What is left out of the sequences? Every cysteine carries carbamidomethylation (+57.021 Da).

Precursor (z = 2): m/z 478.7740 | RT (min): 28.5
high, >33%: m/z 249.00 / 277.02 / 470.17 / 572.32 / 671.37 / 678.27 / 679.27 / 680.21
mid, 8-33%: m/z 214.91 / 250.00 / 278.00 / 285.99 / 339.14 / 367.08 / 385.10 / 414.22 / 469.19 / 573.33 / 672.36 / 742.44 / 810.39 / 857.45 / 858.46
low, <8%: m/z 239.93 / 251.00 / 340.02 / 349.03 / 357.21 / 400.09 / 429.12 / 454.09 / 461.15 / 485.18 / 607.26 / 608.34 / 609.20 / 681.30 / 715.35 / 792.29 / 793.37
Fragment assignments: [(414.22, "y4"), (485.18, "y5"), (572.32, "y6"), (671.37, "y7"), (742.44, "y8"), (857.45, "y9"), (429.12, "y9++"), (214.91, "b2"), (285.99, "b3"), (385.10, "b4"), (810.39, "b9"), (339.14, "y3-H2O"), (367.08, "b4-H2O"), (454.09, "b5-H2O"), (679.27, "b8-H2O"), (792.29, "b9-H2O"), (573.33, "y6 iso1"), (672.36, "y7 iso1"), (858.46, "y9 iso1")]
Plausible peptides:
1. VN[Deamidated]AVSAGPIK: 0.99
PTMs: deamidation on N2
Formula: C42H73N11O14
Mass error: -0.4 ppm
Matched intensity: 48%
Cleavages seen: 7 of 9
Neutral mass: 955.533 Da
Residues the ladder does not order: G7-I9

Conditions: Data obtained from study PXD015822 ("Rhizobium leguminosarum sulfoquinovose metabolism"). Sample from Rhizobium cf. leguminosarum. Conditions of this sample: material: whole cell lysate; treatment: sulfoquinovose. Proteolysis was carried out with trypsin. Run on LTQ Orbitrap Elite, fragmented with CID. Fragment m/z values are accurate only to about 0.5.